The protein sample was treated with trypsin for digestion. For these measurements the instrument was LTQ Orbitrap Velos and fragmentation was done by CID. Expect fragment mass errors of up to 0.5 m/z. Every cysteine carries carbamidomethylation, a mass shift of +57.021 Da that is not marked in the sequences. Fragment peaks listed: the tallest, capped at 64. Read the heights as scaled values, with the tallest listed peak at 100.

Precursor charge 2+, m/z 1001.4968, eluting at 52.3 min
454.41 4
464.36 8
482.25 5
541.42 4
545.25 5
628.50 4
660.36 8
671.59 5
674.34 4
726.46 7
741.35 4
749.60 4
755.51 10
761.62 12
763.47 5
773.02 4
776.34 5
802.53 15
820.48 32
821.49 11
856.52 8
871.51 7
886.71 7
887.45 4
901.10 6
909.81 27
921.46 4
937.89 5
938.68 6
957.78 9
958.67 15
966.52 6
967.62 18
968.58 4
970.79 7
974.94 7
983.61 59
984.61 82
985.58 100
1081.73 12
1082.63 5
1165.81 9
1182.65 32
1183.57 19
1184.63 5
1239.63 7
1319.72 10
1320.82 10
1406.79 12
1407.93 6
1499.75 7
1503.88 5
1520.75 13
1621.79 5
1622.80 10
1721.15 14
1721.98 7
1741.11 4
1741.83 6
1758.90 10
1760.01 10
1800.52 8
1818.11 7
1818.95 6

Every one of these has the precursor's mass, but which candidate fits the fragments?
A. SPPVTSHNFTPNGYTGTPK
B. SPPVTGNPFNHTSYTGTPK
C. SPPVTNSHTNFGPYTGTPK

Best fit: C

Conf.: 0.90
Peaks accounted for: 763.47 [y(7)] | 967.62 [y(9)] | 1081.73 [y(10)] | 541.42 [y(10)²⁺] | 1182.65 [y(11)] | 1319.72 [y(12)] | 660.36 [y(12)²⁺] | 1406.79 [y(13)] | 1520.75 [y(14)] | 1621.79 [y(15)] | 1818.11 [y(17)] | 909.81 [y(17)²⁺] | 482.25 [b(5)] | 921.46 [b(9)] | 1239.63 [b(12)] | 1499.75 [b(14)] | 1758.90 [b(17)] | 464.36 [b(5)-H2O] | 1741.83 [b(17)-NH3] | 454.41 [a(5)] | 802.53 [y(8)-H2O or b(8)-H2O] | 820.48 [y(8) or b(8)] | 968.58 [y(9) iso1] | 1082.63 [y(10) iso1] | 1183.57 [y(11) iso1] | 1320.82 [y(12) iso1] | 1407.93 [y(13) iso1] | 1760.01 [b(17) iso1] | 1818.95 [y(17) iso1]